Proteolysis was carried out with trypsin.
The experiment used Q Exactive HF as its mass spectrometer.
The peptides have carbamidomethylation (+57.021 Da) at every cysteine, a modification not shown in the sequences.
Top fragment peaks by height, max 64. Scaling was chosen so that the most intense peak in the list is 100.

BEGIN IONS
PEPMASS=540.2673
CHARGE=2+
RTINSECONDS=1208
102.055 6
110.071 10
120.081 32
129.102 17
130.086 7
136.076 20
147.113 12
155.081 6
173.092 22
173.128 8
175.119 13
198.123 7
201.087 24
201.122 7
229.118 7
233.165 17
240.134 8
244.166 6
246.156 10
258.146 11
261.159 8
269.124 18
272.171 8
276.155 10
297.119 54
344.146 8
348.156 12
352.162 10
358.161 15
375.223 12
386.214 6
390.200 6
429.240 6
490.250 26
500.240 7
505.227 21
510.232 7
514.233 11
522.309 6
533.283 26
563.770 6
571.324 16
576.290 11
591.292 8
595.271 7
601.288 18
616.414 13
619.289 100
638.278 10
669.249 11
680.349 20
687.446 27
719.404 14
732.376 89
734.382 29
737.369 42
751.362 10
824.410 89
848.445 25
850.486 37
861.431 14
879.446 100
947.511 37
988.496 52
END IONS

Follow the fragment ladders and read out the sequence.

The precursor at m/z 540.2673, charge 2+, has a neutral mass of 1078.520 Da.

y series, read from the C-terminus, beginning at water plus a proton (19.018):
y1 147.113: +128.095 = K
y2 276.155: +129.042 = E
y3 375.223: +99.068 = V
y4 490.250: +115.027 = D
y5 619.289: +129.039 = E
y6 732.376: +113.087 = L/I
y7 879.446: +147.070 = F
Mass difference, last y ion to MH+: 200.08 = a mass that would fit A + E

Stepping through the b ions from the N-terminus, beginning from a proton (1.007):
b2 201.087: +200.080 = a mass that would fit A + E
b3 348.156: +147.069 = F

These steps get as far as [gap 200.080]FLEDVEK, leaving the gaps open. I and L are not distinguished.

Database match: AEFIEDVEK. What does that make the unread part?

200.080 Da is AE, whose residues add up to 200.080.
The peptide's calculated mass is 1078.518 Da.

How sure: confident, 99%
Labelled peaks: 102.055 (imm E), 120.081 (imm F), 129.102 (y1-H2O), 130.086 (y1-NH3), 147.113 (y1), 173.092 (a2), 201.087 (b2), 258.146 (y2-H2O), 276.155 (y2), 344.146 (int(EDV)), 348.156 (b3), 358.161 (int(IED)), 375.223 (y3), 390.200 (int(EFI)), 490.250 (y4), 505.227 (int(FIED)), 601.288 (y5-H2O), 619.289 (y5), 732.376 (y6), 861.431 (y7-H2O), 879.446 (y7)
Likely interfering peptide: AGESGFFNPR [z=2] - 175.119 (y1), 272.171 (y2), 386.214 (y3), 533.283 (y4), 680.349 (y5), 737.369 (y6)